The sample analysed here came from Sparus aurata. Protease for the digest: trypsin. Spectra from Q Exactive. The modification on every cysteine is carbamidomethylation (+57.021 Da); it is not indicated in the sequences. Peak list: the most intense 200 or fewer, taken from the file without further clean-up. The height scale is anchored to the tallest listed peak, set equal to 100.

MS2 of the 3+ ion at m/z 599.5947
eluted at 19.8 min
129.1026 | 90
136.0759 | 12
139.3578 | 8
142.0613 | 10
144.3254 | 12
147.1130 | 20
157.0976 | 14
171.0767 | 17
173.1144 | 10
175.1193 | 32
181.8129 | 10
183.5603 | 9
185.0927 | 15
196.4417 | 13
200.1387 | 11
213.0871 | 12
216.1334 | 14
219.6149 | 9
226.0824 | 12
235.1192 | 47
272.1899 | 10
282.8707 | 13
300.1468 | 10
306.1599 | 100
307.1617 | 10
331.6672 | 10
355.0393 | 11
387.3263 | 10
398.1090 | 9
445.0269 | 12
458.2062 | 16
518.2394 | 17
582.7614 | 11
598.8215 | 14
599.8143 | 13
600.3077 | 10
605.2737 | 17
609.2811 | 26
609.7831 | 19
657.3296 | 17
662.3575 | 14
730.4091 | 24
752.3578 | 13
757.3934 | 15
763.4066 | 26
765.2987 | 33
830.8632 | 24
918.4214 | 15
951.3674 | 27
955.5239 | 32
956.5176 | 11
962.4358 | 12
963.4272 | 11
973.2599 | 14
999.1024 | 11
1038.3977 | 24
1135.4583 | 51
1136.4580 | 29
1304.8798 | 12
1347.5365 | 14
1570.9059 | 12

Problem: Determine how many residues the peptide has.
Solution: Number of residues: 16.

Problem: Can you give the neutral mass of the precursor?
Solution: The calculation (m/z − 1.00728) × 3 returns 1795.762 Da.

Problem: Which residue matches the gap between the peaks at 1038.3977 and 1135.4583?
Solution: For a gap of 97.0606, the match is proline (P), with residue mass 97.0528.

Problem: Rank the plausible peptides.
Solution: HPSKPDPSGECSPDMR
ID confidence: 99%

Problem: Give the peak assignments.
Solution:
306.16 y2
1135.46 y10
235.12 b2
765.30 y6
175.12 y1
1136.46 y10 iso1
951.37 y8
1038.40 y9
518.24 y4
605.27 y5
1347.54 y12
307.16 y2 iso1
331.67 b6 2+

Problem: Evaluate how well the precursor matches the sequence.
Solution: The calculated m/z equals 599.5945; accordingly, the error equals +0.3 ppm.

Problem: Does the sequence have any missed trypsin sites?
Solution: It has none.